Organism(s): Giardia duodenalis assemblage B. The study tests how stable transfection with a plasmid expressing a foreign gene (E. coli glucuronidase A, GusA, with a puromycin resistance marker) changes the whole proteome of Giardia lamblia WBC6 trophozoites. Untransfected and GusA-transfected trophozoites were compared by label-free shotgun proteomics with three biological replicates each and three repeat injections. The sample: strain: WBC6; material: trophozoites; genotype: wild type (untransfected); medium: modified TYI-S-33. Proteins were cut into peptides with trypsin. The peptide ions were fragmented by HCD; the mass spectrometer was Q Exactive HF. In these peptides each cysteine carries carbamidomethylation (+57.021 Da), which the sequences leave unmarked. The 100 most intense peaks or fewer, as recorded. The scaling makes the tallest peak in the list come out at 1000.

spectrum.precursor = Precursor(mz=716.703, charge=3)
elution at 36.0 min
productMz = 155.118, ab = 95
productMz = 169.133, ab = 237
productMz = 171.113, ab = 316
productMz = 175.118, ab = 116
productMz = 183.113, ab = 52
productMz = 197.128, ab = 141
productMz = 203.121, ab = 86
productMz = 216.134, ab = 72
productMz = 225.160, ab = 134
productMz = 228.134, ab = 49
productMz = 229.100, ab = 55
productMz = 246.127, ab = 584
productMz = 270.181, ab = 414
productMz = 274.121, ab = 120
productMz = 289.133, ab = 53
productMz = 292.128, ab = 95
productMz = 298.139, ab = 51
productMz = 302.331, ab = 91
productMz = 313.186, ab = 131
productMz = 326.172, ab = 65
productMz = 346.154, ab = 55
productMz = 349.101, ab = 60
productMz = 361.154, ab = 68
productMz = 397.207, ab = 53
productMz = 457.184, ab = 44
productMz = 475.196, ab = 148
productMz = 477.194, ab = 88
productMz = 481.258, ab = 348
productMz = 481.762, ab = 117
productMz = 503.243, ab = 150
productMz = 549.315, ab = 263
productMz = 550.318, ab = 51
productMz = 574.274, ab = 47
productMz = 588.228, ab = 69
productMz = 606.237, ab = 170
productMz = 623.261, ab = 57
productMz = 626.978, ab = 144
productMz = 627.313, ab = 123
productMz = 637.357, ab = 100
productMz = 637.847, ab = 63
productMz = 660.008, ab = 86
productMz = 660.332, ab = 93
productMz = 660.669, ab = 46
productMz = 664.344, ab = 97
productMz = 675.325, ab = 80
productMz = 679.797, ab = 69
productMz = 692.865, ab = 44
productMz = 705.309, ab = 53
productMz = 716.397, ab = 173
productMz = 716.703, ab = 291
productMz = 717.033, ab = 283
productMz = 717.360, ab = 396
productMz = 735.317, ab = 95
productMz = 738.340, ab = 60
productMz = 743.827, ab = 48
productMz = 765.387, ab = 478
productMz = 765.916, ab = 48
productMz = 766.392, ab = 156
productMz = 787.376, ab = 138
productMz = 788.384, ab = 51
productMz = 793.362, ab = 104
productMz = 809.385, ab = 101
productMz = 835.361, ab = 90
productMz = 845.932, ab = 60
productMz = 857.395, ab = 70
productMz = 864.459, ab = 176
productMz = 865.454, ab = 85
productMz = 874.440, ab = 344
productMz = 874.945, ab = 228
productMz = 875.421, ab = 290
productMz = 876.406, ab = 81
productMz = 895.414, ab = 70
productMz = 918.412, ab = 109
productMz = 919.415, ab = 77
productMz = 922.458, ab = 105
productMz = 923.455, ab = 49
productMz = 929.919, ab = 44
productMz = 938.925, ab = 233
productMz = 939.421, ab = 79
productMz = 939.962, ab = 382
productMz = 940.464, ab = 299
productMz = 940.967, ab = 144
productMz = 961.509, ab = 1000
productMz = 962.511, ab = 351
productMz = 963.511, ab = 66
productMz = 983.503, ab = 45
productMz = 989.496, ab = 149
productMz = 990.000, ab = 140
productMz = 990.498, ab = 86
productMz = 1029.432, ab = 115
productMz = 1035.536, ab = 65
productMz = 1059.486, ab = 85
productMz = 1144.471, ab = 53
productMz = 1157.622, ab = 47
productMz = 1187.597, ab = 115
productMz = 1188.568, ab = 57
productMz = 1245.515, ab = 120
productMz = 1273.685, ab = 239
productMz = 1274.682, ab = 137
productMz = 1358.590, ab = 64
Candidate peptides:
1) GLVMGCKEPSKPVTDFLNR	confident
Modifications: only the fixed ones | Formula: C93H154N26O28S2 | Theoretical neutral mass: 2147.0867 Da | Explained intensity: 59% | Backbone bonds with an ion: 13 of 18 | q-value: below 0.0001 | Source protein: Pyruvate dehydrogenase (Ferredoxin/flavodoxin-dependent) (QR46_1014, A0A132NY12) | Location: 1138-1156 | Organism: Giardia duodenalis | Precursor neutral mass: 2147.087 Da | Order taken from the database: G1-L2, K7-E8, P9-S10, F16-N18
Ion assignments: y8 at 961.51, y6 at 765.39, b3 at 270.18, y16^2 at 939.96, y8 isotope at 962.51, y8^2 at 481.26, y15^2 at 874.44, b2 at 171.11, y16^2 isotope at 940.46, parent^3 at 716.70, parent^3 isotope at 717.03, y4 at 549.32, y11 at 1273.69, internal-PV-28 at 169.13, y15^2 isotope at 874.95, y7 at 864.46, y6 isotope at 766.39, y17^2 at 989.50, internal-GCKE at 475.20, y16^2 2nd isotope at 940.97, y16^3 at 626.98, internal-PV at 197.13, y17^2 isotope at 990.00, y11 isotope at 1274.68, internal-PSK at 313.19, y16^3 isotope at 627.31, y8^2 isotope at 481.76, y1 at 175.12, b11 at 1187.60, y5 at 664.34, internal-MGCK at 477.19, y17^2 2nd isotope at 990.50, b10 at 1059.49, internal-SK at 216.13, b8-18 at 857.40, y8 2nd isotope at 963.51, internal-MGC at 349.10, y14^2 at 845.93, internal-GCK at 346.15, internal-CK at 289.13, y4 isotope at 550.32, internal-LN at 228.13, y13^2 at 765.92, y12-18^2 at 692.87